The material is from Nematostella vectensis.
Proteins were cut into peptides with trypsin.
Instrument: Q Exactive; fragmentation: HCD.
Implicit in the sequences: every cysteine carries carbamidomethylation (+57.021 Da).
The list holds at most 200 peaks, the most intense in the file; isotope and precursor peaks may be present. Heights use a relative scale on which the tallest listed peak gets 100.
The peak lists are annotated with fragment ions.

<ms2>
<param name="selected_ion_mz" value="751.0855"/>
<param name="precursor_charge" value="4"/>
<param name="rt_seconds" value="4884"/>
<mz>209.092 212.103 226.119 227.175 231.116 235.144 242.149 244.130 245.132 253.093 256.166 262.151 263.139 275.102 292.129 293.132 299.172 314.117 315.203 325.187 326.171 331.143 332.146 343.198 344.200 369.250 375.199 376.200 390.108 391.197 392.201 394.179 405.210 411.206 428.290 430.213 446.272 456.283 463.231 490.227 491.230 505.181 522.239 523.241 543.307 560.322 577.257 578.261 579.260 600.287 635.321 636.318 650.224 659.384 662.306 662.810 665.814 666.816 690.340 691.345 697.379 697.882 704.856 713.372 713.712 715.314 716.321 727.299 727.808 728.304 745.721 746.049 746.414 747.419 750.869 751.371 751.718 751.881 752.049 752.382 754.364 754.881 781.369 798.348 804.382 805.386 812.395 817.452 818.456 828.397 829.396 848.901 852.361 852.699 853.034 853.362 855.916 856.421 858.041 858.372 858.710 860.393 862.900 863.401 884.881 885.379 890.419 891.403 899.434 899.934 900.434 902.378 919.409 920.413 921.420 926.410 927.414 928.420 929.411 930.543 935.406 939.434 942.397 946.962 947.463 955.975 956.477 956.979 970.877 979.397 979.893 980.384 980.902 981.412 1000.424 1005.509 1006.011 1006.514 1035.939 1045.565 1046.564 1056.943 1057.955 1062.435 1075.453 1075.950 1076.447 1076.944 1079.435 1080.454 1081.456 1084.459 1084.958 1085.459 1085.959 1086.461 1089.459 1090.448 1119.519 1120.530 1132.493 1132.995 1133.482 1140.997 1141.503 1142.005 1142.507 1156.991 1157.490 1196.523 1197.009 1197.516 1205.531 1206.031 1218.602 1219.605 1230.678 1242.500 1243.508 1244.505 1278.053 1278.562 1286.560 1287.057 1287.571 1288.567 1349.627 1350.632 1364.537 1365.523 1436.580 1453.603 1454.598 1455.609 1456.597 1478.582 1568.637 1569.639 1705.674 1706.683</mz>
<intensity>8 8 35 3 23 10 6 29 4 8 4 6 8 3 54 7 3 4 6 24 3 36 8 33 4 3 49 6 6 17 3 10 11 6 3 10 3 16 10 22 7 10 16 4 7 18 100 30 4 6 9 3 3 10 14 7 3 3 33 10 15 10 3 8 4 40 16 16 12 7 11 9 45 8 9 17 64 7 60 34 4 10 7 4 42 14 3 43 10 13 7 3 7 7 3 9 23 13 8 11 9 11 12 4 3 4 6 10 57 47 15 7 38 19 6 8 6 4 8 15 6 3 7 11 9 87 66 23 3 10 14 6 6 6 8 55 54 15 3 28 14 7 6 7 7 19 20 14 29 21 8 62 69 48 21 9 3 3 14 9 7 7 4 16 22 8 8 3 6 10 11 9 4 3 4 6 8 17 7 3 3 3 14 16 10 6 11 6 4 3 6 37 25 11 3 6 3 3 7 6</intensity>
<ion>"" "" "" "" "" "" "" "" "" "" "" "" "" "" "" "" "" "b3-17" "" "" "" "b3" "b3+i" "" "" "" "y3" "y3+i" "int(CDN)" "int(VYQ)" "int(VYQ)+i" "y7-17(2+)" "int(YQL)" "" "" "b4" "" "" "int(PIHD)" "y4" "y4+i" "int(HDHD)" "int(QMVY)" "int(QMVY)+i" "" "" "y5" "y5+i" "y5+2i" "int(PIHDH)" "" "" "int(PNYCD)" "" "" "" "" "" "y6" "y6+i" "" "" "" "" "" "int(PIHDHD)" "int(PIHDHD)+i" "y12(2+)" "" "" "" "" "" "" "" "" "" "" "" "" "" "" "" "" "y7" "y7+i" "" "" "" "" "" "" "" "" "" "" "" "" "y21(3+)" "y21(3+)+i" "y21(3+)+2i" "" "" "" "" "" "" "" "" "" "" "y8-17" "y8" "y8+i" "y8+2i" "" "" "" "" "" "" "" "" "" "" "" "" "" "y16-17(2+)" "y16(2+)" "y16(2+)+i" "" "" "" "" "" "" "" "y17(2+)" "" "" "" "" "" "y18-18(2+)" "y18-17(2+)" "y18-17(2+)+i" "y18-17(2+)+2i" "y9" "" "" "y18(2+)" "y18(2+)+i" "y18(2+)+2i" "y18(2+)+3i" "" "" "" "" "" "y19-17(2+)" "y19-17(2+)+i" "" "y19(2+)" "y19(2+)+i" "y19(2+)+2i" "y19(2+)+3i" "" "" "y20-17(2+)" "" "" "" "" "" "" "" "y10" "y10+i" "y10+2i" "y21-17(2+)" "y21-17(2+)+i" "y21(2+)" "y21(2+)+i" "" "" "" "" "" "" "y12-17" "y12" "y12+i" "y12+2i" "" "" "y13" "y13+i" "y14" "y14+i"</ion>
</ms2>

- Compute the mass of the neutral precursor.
  By the relation M = (m/z − 1.00728) × 4, M is 3000.313 Da.

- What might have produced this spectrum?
  AQMVYQLPIHDHDPNYCDNLSDAER (prob. 99%)